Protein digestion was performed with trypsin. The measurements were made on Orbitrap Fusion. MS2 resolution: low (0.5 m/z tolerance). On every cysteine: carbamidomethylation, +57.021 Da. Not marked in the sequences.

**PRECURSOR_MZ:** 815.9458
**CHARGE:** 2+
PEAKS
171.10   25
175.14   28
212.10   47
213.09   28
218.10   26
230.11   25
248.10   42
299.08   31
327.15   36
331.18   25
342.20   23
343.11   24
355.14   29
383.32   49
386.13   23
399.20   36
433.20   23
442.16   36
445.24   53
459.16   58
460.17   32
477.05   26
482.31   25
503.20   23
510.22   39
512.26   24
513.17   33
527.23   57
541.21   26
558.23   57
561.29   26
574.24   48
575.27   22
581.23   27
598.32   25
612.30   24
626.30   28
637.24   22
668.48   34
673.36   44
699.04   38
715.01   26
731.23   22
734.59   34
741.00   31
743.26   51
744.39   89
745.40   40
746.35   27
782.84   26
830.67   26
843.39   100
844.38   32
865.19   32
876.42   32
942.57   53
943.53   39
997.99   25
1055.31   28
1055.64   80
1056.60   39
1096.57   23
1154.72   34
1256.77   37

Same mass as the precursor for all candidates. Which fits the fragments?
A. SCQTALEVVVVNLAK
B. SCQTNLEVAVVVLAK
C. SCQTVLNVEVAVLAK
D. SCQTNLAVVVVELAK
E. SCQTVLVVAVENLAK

E, i.e. SCQTVLVVAVENLAK. Matched fragment ions of the b and y series: 6 for A, 6 for B, 7 for C, 6 for D and 12 for E.

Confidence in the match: confident
Matched peaks:
mz,ion
843.39,y8
744.39,y7
1055.64,y10
459.16,b4-H2O
558.23,b5-H2O
445.24,y4
942.57,y9
574.24,y5
673.36,y6
248.10,b2
745.40,y7 M+1
1056.60,y10 M+1
943.53,y9 M+1
1154.72,y11
844.38,y8 M+1
477.05,b4
218.10,y2
331.18,y3
230.11,b2-H2O
575.27,y5 M+1